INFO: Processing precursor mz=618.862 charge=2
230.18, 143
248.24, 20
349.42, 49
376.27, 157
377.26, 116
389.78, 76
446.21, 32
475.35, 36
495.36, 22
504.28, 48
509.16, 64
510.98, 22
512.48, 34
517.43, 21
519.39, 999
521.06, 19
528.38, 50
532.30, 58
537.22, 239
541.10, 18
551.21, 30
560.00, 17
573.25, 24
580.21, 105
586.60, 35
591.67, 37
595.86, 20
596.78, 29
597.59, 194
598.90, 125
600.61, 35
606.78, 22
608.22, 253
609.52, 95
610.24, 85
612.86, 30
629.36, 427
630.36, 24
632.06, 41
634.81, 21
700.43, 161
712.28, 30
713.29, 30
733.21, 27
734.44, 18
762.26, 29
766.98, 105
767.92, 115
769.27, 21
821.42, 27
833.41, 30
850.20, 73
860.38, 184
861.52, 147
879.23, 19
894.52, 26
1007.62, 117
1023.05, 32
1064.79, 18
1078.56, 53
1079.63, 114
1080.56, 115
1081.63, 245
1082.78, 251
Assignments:
519.39: b2-H2O
629.36: y4
608.22: b3
537.22: b2
860.38: y6
700.43: y5
376.27: y1
580.21: a3
509.16: a2
532.30: y3
475.35: y2
833.41: a6
762.26: b5
630.36: y4+i
Rank 1: (tmt)-FC(cam)APGVK(tmt)
Estimated confidence: high
Modified residues: a TMT 6/10/11-plex tag on the N-terminus, carbamidomethylation on C2 and a TMT 6/10/11-plex tag on K7
Theoretical neutral mass: 1235.7102 Da
Residues the ladder does not order: none

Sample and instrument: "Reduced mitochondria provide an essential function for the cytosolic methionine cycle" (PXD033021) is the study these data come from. The sample was prepared from Paratrimastix pyriformis. The sample: material: cells; tmt channels: differential centrifugation subcellular fractions (LOPIT). For digestion, trypsin was used. Mass spectrometer: Orbitrap Fusion. Fragmentation method: CID. Expect fragment mass errors of up to 0.5 m/z.